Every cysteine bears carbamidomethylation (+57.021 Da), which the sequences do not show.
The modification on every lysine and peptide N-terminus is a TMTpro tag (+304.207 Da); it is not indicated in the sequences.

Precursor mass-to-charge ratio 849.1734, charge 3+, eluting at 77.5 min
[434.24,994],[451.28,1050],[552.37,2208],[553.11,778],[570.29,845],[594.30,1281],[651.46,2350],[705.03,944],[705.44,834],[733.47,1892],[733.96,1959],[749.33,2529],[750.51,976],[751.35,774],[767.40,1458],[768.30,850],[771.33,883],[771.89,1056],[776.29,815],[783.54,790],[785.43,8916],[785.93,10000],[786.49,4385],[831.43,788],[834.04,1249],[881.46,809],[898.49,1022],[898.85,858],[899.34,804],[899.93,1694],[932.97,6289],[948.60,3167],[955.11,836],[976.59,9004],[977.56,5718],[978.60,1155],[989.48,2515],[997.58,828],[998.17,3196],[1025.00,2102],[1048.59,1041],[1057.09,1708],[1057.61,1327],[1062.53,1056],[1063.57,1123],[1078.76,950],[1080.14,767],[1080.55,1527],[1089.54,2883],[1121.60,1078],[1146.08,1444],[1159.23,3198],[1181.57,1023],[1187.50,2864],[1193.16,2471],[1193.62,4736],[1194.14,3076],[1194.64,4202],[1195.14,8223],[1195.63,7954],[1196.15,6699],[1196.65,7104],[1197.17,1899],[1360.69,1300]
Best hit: EGFELTVGKPEVVTK (0.99)
Mods: only the fixed ones | Chemical formula: C98[13C]21H196N20[15N]6O33 | Calculated monoisotopic mass: 2544.4985 Da | Precursor error: -0.0 ppm | Share of listed intensity explained: 28% | Cleavages seen: 8 of 14 | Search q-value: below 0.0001 | Species: Streptomyces formicae | Precursor neutral mass: 2544.498 Da | Residues whose order the peaks leave open: G2-E4, L5-V7, G8-K9, P10-E11
Explained peaks:
[434.24,994] b1,[451.28,1050] y1,[552.37,2208] y2,[553.11,778] none,[570.29,845] none,[594.30,1281] none,[651.46,2350] y3,[705.03,944] y7++ or y14+++,[705.44,834] none,[733.47,1892] none,[733.96,1959] y8++,[749.33,2529] b4-H2O,[750.51,976] none,[751.35,774] none,[767.40,1458] b4,[768.30,850] b4 13C,[771.33,883] none,[771.89,1056] none,[776.29,815] none,[783.54,790] none,[785.43,8916] none,[785.93,10000] b9++,[786.49,4385] none,[831.43,788] none,[834.04,1249] none,[881.46,809] none,[898.49,1022] b11++,[898.85,858] none,[899.34,804] none,[899.93,1694] none,[932.97,6289] none,[948.60,3167] none,[955.11,836] none,[976.59,9004] y6,[977.56,5718] y6 13C,[978.60,1155] none,[989.48,2515] none,[997.58,828] b13++,[998.17,3196] none,[1025.00,2102] none,[1048.59,1041] none,[1057.09,1708] y14++,[1057.61,1327] none,[1062.53,1056] none,[1063.57,1123] none,[1078.76,950] none,[1080.14,767] none,[1080.55,1527] b7,[1089.54,2883] none,[1121.60,1078] none,[1146.08,1444] none,[1159.23,3198] none,[1181.57,1023] none,[1187.50,2864] none,[1193.16,2471] none,[1193.62,4736] none,[1194.14,3076] none,[1194.64,4202] none,[1195.14,8223] none,[1195.63,7954] none,[1196.15,6699] none,[1196.65,7104] none,[1197.17,1899] none,[1360.69,1300] none

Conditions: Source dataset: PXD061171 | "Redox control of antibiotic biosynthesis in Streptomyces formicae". The analysed material came from Streptomyces formicae. Recorded for this sample: material: whole-cell biomass; medium: SFM agar; time: 5 days growth. Protease: trypsin. How were the spectra acquired? On Orbitrap Eclipse, using CID. MS2 resolution: low (0.5 m/z tolerance).